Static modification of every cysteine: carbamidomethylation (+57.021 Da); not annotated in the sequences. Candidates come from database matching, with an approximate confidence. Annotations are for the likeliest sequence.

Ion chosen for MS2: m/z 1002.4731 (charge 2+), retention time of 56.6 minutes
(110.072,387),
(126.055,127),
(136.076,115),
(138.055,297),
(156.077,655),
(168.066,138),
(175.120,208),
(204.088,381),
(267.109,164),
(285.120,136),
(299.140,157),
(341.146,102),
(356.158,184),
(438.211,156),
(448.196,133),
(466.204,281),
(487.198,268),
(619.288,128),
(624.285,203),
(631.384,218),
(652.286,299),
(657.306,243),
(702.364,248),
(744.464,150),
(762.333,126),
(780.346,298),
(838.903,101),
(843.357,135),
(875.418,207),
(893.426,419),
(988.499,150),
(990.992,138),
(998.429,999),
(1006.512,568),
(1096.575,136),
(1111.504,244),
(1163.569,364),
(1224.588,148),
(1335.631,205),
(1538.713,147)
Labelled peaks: 156.077 (y1 +H), 285.120 (y2 +E), 356.158 (y3 +A), 487.198 (y4 +M), 657.306 (y6 +GI), 998.429 (y9 +PED), 1111.504 (y10 +L), 1224.588 (y11 +L), 1538.713 (y13 +WQ), 466.204 (b4), 652.286 (b5 +W), 780.346 (b6 +Q), 893.426 (b7 +L), 1006.512 (b8 +L), 267.109 (y2-H2O), 1335.631 (y12-NH3), 448.196 (b4-H2O), 762.333 (b6-H2O), 875.418 (b7-H2O), 988.499 (b8-H2O), 438.211 (a4), 624.285 (a5), 110.072 (Imm-H)
Shortlist: {"EAQHWQLLPEDGIMAEH": "99%"}
Modifications: none
Theoretical neutral mass: 2002.9207 Da
Precursor error: +5.5 ppm
Cleavages seen: 10 of 16
Protein match: Semaphorin-7A (SEMA7A, O75326)
Location: 623-639

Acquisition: Sample source (organism): Homo sapiens. Fragmentation = HCD.